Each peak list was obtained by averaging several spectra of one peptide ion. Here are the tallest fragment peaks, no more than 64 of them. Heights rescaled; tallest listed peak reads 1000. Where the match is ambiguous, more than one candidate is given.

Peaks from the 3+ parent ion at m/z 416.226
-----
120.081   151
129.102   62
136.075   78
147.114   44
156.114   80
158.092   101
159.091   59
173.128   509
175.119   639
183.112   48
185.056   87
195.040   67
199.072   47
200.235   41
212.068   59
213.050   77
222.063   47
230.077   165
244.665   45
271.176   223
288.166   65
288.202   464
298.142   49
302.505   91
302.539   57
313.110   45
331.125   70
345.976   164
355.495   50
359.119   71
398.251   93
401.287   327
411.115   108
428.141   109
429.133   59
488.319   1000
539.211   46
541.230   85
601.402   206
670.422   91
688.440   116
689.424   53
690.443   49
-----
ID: DNESLSLSILR, 99%
Calculated mass: 1245.6565 Da | From protein: Ribonuclease E (rne, P21513) | Location: 415-425 | Residues whose order the peaks leave open: D1-N2, S4-L5
Peak annotations:
y1-NH3+	158.09
y1+	175.12
b2-H2O+	212.07
b2-NH3+	213.05
b2+	230.08
y4++	244.67
y2-NH3+	271.18
y2+	288.20
a3+	331.13
b3+	359.12
y3+	401.29
b4-H2O+	428.14
y4+	488.32
b5-H2O+	541.23
y5+	601.40
y6-H2O+	670.42
y6+	688.44

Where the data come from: Biological source: Escherichia coli. Frag. method: HCD.